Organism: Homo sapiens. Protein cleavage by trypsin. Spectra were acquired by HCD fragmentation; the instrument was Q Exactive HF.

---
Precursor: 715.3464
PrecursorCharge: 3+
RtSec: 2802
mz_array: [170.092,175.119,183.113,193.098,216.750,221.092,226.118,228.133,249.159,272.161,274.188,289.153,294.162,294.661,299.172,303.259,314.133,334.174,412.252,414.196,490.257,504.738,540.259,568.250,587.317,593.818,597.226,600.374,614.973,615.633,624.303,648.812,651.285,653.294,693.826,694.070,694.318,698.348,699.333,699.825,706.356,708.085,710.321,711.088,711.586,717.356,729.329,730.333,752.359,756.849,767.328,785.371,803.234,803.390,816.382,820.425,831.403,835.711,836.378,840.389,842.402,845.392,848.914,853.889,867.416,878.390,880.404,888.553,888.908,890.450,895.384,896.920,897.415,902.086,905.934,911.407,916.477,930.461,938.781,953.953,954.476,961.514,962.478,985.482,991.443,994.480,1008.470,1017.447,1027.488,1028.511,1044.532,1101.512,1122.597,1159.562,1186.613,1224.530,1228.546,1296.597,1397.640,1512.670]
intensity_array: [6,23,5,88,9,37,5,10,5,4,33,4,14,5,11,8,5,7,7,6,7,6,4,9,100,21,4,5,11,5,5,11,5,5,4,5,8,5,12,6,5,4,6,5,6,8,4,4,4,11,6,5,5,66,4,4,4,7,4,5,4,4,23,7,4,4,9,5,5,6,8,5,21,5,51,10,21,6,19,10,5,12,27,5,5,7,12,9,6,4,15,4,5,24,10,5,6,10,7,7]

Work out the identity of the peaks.
175.119 y1, 274.188 y2, 490.257 y4, 587.317 y5, 294.162 y5 2+, 803.390 y7, 916.477 y8, 1044.532 y9, 1159.562 y10, 1296.597 y11, 648.812 y11 2+, 1397.640 y12, 699.333 y12 2+, 1512.670 y13, 756.849 y13 2+, 848.914 y14 2+, 905.934 y15 2+, 962.478 y16 2+, 221.092 b2, 334.174 b3, 985.482 b8, 1228.546 b10, 698.348 y6-H2O, 785.371 y7-H2O, 1027.488 y9-NH3, 840.389 y14-NH3 2+, 896.920 y15-H2O 2+, 897.415 y15-NH3 2+, 953.953 y16-NH3 2+, 730.333 b6-NH3, 831.403 b7-NH3, 193.098 a2, 228.133 int LN, 299.172 int NK(prop), 314.133 int SEP, 414.196 int NK(prop)D

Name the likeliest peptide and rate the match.
GYLNK(prop)DTHDQLSEPSEVR (confidence 90%)

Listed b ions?
b2, b3, b8 and b10.

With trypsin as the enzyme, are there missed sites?
The peptide contains none.

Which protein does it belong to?
Plectin (PLEC, Q15149), residues 3964 to 3981.

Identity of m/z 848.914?
The signal at m/z 848.914 is annotated y14 2+: the last 14 residues (KDTHDQLSEPSEVR), charge 2+.